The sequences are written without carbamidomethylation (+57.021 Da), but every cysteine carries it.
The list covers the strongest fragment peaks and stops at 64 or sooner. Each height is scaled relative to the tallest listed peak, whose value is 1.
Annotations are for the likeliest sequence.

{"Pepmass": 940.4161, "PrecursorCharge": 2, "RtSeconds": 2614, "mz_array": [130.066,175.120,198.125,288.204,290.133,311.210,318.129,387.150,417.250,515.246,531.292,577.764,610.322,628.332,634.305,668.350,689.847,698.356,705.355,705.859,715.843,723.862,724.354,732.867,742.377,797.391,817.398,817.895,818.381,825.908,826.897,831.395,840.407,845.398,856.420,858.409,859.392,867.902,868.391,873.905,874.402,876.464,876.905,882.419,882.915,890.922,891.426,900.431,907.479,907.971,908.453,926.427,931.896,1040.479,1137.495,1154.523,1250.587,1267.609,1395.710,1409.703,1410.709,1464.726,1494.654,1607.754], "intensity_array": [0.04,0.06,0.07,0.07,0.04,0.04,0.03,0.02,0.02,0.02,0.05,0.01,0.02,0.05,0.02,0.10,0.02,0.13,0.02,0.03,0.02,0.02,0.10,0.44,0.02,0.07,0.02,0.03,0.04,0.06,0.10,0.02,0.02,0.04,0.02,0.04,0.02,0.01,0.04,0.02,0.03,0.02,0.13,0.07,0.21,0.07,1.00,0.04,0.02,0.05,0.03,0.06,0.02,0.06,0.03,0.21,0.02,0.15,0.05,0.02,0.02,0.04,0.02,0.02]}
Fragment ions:
y1 175.120
y2 288.204
y3 417.250
y4 531.292
y5 668.350
y6 797.391
y8 1040.479
y9 1154.523
y9²⁺ 577.764
y10 1267.609
y10²⁺ 634.305
y11 1395.710
y11²⁺ 698.356
b2 318.129
y9-NH3 1137.495
y10-NH3 1250.587
y11-NH3²⁺ 689.847
y12-H3PO4 1464.726
y12-H3PO4²⁺ 732.867
y13-H3PO4²⁺ 825.908
b3-H3PO4 387.150
b4-H3PO4 515.246
b5-H3PO4 628.332
b6-H3PO4 742.377
b7-H3PO4 856.420
b12-H3PO4 1494.654
a2 290.133
precursor-H3PO4²⁺ 891.426
precursor-NH3²⁺ 931.896
Peptide: MWS[Phospho]KLNNEEHNELR [0.99]
Mods: phosphorylation on S3
Mass error: +4.9 ppm
Matched intensity: 65%
Bond coverage: 11 of 13
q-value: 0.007
From protein: Receptor-interacting serine/threonine-protein kinase 1 (RIPK1, Q13546)

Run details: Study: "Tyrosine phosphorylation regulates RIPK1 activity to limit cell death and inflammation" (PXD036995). Derived from Homo sapiens. Sample conditions: strain: HEK293T; material: cells; genotype: overexpression of Flag-tagged human RIPK1; treatment: anti-Flag pull-down of Flag-RIPK1; extract: anti-Flag immunoprecipitate, in-gel tryptic digest. Protease for the digest: trypsin. Instrument and fragmentation method: Orbitrap Fusion, HCD.